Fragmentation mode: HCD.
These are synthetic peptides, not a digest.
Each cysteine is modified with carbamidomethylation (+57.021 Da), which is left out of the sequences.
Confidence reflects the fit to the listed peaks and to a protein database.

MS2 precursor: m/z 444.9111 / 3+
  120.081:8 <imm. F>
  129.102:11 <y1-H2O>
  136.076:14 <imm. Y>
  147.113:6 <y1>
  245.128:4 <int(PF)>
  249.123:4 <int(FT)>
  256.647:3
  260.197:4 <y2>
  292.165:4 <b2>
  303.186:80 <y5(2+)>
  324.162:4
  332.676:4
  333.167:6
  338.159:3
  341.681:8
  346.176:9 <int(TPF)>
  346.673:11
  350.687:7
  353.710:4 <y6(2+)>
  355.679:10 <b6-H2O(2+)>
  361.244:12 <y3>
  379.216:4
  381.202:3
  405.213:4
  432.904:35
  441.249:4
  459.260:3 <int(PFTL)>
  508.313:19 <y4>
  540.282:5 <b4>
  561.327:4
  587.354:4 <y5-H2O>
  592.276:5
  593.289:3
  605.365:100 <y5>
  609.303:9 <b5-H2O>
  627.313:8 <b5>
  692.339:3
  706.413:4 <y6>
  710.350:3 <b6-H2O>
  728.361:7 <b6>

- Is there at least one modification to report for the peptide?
  No, nothing to report.

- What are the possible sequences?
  {"YKFTSTPFTLK": 0.99}

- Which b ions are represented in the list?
  b2, b4, b5 and b6.

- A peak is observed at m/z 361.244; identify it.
  m/z 361.244 is due to y3, that is, the last 3 residues (TLK), charge 1+.

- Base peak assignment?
  m/z: 605.365 | Ion: y5 | Description: the last 5 residues (PFTLK), charge 1+

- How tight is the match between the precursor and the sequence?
  theoretical_mz=444.9115; error=-0.8 ppm.